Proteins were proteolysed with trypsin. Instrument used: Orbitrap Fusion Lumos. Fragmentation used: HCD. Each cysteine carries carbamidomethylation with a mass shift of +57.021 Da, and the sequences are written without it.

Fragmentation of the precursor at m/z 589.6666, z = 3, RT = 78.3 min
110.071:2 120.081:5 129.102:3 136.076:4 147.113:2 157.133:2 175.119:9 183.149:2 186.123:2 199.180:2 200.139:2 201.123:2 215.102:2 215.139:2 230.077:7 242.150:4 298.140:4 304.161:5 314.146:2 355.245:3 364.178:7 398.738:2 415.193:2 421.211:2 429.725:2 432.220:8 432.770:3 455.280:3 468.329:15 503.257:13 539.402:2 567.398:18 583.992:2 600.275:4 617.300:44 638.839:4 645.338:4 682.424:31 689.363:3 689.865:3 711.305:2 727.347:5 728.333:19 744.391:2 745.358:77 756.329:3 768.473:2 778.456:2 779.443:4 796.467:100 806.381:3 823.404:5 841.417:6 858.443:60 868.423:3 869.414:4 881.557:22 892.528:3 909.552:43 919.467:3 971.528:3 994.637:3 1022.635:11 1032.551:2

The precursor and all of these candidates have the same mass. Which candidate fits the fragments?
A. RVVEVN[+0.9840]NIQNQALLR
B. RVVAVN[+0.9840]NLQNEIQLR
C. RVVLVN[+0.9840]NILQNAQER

C, peptide RVVLVN[+0.9840]NILQNAQER.

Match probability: 98%
Fragment matches:
120.081 → b2-NH3++
175.119 → y1
215.102 → int. VN[+0.9840]
230.077 → int. N[+0.9840]N
242.150 → int. LQ
304.161 → y2
314.146 → int. QNA
355.245 → b3
364.178 → y6-H2O++
398.738 → b7++
415.193 → y3-NH3
421.211 → y7-NH3++
429.725 → y7++
432.220 → y3
455.280 → b8++
468.329 → b4
503.257 → y4
539.402 → a5
567.398 → b5
583.992 → p-NH3+++
600.275 → y5-NH3
617.300 → y5
682.424 → b6
727.347 → y6-H2O
728.333 → y6-NH3
745.358 → y6
768.473 → a7
778.456 → b7-H2O
779.443 → b7-NH3
796.467 → b7
841.417 → y7-NH3
858.443 → y7
881.557 → a8
892.528 → b8-NH3
909.552 → b8
971.528 → y8
994.637 → a9
1022.635 → b9